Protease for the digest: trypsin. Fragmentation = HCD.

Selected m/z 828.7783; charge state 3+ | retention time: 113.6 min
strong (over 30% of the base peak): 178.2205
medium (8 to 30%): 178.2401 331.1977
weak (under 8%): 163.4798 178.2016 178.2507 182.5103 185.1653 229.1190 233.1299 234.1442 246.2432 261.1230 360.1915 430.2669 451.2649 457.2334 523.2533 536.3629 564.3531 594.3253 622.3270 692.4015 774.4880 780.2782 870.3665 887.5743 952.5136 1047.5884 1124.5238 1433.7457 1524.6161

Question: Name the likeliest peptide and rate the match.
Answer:
- VITHLPILC[Carbamidomethyl]EEAGVPYVYVPSK (almost certain)

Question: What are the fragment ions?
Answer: 185.1653 = a2 | 234.1442 = y2 | 331.1977 = y3 | 360.1915 = internal VPY | 430.2669 = y4 | 451.2649 = b4 | 523.2533 = internal PYVY | 564.3531 = b5 | 622.3270 = internal PYVYV | 692.4015 = y6 | 774.4880 = b7 | 887.5743 = b8 | 952.5136 = y8 | 1047.5884 = b9 | 1433.7457 = b13

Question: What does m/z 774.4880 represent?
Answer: Assignment for m/z 774.4880: b7, i.e. the first 7 residues (VITHLPI), charge 1+.

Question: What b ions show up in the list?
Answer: b4, b5, b7, b8, b9 and b13.

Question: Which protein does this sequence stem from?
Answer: H/ACA ribonucleoprotein complex subunit 2-like protein (At5g08180, Q9LEY9), residues 81 to 102; the same sequence is also encoded elsewhere (other genes: 1).

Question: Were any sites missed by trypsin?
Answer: The peptide contains none.